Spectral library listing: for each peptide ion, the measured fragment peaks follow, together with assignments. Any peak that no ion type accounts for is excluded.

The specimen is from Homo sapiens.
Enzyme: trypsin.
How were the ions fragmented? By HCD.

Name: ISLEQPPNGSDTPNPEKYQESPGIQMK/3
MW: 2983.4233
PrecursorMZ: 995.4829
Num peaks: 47
101.071 22 imm(Q)
129.103 17 y1-H2O
173.128 48 a2
183.113 19 b2-H2O
201.123 119 b2
215.139 20 internal LE-CO
240.098 40 internal EQ-H2O
242.150 15 internal IQ
243.134 74 internal LE
258.109 103 internal EQ
278.153 19 y2
296.197 159 b3-H2O
314.208 41 b3
330.166 69 internal SLE
353.182 18 internal LEQ-H2O
371.193 115 internal LEQ
406.212 22 y3
415.256 47 a4
425.240 31 b4-H2O
443.250 162 b4
458.225 144 internal SLEQ
543.314 35 a5
553.298 57 b5-H2O
554.288 21 b5-NH3
568.236 43 internal PPNGSD
571.309 190 b5
668.361 25 b6
673.371 54 y6
760.404 39 y7
767.882 28 y13^2+
873.428 41 y15^2+
889.442 27 y8
923.954 22 y16^2+
924.457 34 y16^2+ M+1
989.805 17 prec-NH3^3+
990.143 35 prec-NH3^3+ M+1
1053.494 23 y19^2+
1110.516 13 y20^2+
1159.042 116 y21^2+
1180.567 23 y10
1198.563 38 y22-H2O^2+
1199.060 76 y22-NH3^2+
1207.569 999 y22^2+
1262.595 24 y23-H2O^2+
1263.089 94 y23-NH3^2+
1271.599 37 y23^2+
1336.121 43 y24^2+
How sure: very high

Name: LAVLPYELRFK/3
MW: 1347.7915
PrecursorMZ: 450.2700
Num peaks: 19
120.081 42 imm(F)
129.103 62 y1-H2O
136.076 119 imm(Y)
143.118 116 internal AV-CO
147.113 32 y1
157.134 272 a2
171.113 143 internal AV
185.129 252 b2
185.165 177 internal VL-CO
213.159 29 internal VL
233.129 187 internal PY-CO
261.123 62 internal PY
284.197 96 b3
476.767 999 y7^2+
533.308 176 y8^2+
563.365 201 y4
692.407 244 y5
855.474 402 y6
952.525 715 y7
How sure: very high

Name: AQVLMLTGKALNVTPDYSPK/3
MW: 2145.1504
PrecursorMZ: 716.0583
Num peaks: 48
129.103 150 y1-H2O
147.113 38 y1
157.133 36 internal AL-CO
183.077 284 b2-NH3
185.129 32 internal AL
185.165 63 internal VL-CO
186.124 108 internal GK
200.103 999 b2
200.140 31 internal KA
213.088 49 internal PD
213.160 101 internal VL
217.137 76 internal LM-CO
226.155 50 y2-H2O
228.134 37 internal QV
244.166 305 y2
245.132 91 internal LM
282.144 34 b3-NH3
287.171 73 internal TGK
299.172 512 b3
331.198 137 y3
344.200 57 internal VLM
353.674 48 y6^2+
358.211 55 internal TGKA
376.153 42 internal PDY
412.256 85 b4
463.183 52 internal PDYS
494.261 203 y4
543.297 53 b5
609.287 43 y5
688.336 29 y6-H2O
695.374 83 y13^2+
706.341 468 y6
745.898 117 y14^2+
802.440 130 y15^2+
807.389 324 y7
859.452 38 y16-NH3^2+
867.961 178 y16^2+
906.458 115 y8
915.496 31 y17-H2O^2+
924.503 198 y17^2+
925.003 249 y17^2+ M+1
974.034 167 y18^2+
1013.582 41 b10
1020.501 189 y9
1133.585 141 y10
1204.622 186 y11
1389.746 71 y13
1490.798 29 y14
How sure: very high

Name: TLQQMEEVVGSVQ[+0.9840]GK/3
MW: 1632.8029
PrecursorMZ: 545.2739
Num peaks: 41
129.102 124 y1-H2O
147.113 51 y1
157.097 34 internal VG
186.124 54 y2-H2O
187.108 37 y2-NH3
187.144 207 a2
204.135 278 y2
215.139 114 b2
241.082 62 internal EE-H2O
242.150 30 internal LQ
257.125 97 internal QQ
259.093 77 internal EE
261.090 52 internal ME
315.167 166 y3-H2O
325.186 41 b3-H2O
333.177 300 y3
338.188 33 y7^2+
343.198 84 b3
371.140 49 internal QME-H2O
389.149 34 internal QME
390.132 60 internal MEE
432.246 155 y4
454.230 33 b4-NH3
471.257 153 b4
518.191 55 internal QMEE
519.277 134 y5
558.288 94 y6-H2O
576.300 999 y6
585.272 33 b5-NH3
602.299 108 b5
657.360 52 y7-H2O
675.369 544 y7
713.327 41 b6-H2O
731.341 108 b6
774.444 84 y8
842.371 95 b7-H2O
860.383 231 b7
903.474 46 y9
941.444 33 b8-H2O
942.443 35 b8-H2O M+1
959.452 59 b8
How sure: very high

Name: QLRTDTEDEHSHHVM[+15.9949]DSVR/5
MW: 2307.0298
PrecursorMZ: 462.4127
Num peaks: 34
110.072 999 imm(H)
175.119 279 y1
225.098 153 internal HS
298.662 208 b5-H2O^2+
361.220 339 y3
361.678 84 y6^2+
381.226 271 b3-NH3
398.209 172 y7-CH4SO^2+
407.524 167 y10^3+
430.207 277 y7^2+
450.539 219 y11^3+
458.811 432 prec-H2O^5+
459.011 516 prec-NH3^5+
459.212 416 prec-NH3^5+ M+1
459.412 151 prec-NH3^5+ M+2
459.613 196 prec-NH3^5+ M+3
471.219 664 b8-H2O^2+
476.247 349 y4
482.272 233 b4-NH3
488.883 282 y12^3+
498.734 169 y8^2+
531.895 209 y13^3+
542.255 337 y9^2+
559.284 531 y5-CH4SO
565.577 137 y14^3+
565.912 212 y14^3+ M+1
597.301 521 b5-NH3
623.282 405 y5
658.356 268 y6-CH4SO
698.343 162 b6-NH3
716.807 165 b12-NH3^2+
722.354 159 y6
795.415 132 y7-CH4SO
942.420 259 b8-NH3
How sure: very high